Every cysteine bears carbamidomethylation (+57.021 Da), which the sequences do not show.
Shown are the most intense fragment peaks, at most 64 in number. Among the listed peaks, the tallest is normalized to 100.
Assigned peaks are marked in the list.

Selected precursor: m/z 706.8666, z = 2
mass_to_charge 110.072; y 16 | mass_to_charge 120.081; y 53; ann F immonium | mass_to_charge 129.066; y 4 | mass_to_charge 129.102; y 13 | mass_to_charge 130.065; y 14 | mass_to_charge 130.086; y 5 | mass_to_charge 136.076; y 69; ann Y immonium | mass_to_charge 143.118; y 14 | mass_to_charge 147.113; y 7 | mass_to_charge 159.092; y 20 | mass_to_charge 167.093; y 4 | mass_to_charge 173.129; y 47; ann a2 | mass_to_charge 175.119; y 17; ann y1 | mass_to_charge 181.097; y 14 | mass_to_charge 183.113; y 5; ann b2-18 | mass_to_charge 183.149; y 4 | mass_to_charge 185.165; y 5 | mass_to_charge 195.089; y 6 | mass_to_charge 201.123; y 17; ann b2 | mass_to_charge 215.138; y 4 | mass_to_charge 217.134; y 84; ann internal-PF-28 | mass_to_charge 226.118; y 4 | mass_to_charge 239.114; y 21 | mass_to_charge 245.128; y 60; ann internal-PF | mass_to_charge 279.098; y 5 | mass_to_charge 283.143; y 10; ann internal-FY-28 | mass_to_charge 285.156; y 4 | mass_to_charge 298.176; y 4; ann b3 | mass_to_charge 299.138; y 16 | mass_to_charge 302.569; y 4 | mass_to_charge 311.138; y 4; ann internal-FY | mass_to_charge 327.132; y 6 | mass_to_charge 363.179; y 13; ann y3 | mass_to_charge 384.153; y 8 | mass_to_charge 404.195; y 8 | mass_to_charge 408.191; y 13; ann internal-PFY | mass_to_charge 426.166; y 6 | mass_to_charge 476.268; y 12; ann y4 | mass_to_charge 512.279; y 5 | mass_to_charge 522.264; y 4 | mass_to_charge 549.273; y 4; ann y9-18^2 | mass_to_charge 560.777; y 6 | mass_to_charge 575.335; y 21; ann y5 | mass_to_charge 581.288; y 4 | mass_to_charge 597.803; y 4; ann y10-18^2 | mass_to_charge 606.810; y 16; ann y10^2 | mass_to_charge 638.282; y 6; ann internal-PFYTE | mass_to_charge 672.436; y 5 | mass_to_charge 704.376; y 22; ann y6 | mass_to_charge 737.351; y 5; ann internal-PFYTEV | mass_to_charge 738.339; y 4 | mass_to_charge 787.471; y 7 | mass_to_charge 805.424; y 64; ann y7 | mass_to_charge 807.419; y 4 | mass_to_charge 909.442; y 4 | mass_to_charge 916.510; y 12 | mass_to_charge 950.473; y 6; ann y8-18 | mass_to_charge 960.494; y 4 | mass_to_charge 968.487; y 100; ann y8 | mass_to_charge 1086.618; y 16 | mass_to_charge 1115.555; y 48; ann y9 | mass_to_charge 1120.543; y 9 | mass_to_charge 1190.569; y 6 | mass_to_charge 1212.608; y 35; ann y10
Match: SLPFYTEVLGMR (0.99)
Mods: none; Precursor mass error: +1.2 ppm; Protein: lactoylglutathione lyase (GEV33_012962, A0A8J6L314); Protein's organism: Tenebrio molitor; Order taken from the database: S1-L2, G10-M11

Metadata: Species of origin: Tenebrio molitor. Sample details: material: ovary; time: 1 days post-eclosion. Cleavage enzyme: trypsin. Fragmentation was carried out by HCD, with Q Exactive HF as the instrument.